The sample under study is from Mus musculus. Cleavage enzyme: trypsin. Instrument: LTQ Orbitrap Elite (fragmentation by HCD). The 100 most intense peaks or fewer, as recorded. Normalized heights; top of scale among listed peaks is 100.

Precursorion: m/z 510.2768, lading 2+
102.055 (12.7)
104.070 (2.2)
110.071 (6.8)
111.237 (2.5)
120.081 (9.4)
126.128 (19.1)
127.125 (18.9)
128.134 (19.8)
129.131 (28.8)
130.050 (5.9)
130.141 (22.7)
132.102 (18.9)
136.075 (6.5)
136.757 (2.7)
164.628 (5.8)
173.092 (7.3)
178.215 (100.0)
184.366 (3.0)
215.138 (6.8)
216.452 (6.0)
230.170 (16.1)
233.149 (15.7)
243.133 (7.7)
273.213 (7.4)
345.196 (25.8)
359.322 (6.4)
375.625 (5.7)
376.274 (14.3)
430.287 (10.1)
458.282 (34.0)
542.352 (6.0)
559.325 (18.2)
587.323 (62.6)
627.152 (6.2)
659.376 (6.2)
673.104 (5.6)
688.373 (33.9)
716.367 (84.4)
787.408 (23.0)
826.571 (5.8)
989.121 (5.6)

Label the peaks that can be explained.
  132.10 y(1) +L
  233.15 y(2) +T
  345.20 b(1) +[TMT6plex]-D
  458.28 b(2) +L
  587.32 b(3) +E
  716.37 b(4) +E
  787.41 b(5) +A
  215.14 y(2)-H2O
  430.29 a(2)
  559.33 a(3)
  688.37 a(4)
  173.09 internal AT
  243.13 internal LE
  102.06 E immonium
  230.17 tag ion
  126.13 reporter ion
  127.13 reporter ion
  128.13 reporter ion
  129.13 reporter ion
  130.14 reporter ion

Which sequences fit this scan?
[TMT6plex]-DLEEATL [99%]

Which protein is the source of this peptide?
Myosin-2 (Myh2, G3UW82), residues 1184 to 1190 (other genes whose proteins hold it: 7).